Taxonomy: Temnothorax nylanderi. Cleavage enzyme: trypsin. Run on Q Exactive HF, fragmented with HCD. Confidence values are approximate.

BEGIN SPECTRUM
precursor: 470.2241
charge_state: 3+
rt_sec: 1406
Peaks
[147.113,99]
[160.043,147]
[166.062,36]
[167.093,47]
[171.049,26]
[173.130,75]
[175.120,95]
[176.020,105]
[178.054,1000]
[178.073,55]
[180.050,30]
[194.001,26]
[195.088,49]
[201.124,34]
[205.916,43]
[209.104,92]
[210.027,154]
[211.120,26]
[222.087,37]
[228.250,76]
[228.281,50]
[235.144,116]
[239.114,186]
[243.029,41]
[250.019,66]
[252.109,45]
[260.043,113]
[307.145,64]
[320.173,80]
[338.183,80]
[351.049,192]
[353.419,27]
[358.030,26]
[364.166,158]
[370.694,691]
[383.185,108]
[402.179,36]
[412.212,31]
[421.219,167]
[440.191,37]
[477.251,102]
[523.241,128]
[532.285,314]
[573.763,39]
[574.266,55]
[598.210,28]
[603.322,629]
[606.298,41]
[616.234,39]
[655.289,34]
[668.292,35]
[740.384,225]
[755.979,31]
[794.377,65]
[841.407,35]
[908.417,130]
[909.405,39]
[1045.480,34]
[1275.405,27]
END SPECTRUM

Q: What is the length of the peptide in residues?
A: Its length is 12 residues.

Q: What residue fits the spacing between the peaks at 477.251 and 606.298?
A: The difference is 129.047, which corresponds to glutamate (E), residue mass 129.043.

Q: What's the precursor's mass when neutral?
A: (m/z − 1.00728) × 3 = 1407.650 Da.

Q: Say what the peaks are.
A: 147.11 -> y1; 235.14 -> a2; 307.15 -> y2; 364.17 -> y3; 477.25 -> y4; 523.24 -> b9++; 573.76 -> y10++; 574.27 -> y10++ iso1; 606.30 -> y5; 655.29 -> y11++; 794.38 -> y7; 908.42 -> y8; 1045.48 -> b9

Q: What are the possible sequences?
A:
* VYTHNSTELGC[Carbamidomethyl]K, probability 99%

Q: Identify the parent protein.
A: Coiled-coil domain-containing protein 39 (LOC112467981, A0A6J1RCP1, Temnothorax curvispinosus), residues 871 to 882 (shared; other genes: 1).

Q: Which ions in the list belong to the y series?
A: y1, y2, y3, y4, y5, y7, y8, y10 and y11.

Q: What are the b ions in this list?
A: b9.

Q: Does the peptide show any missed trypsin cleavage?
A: No.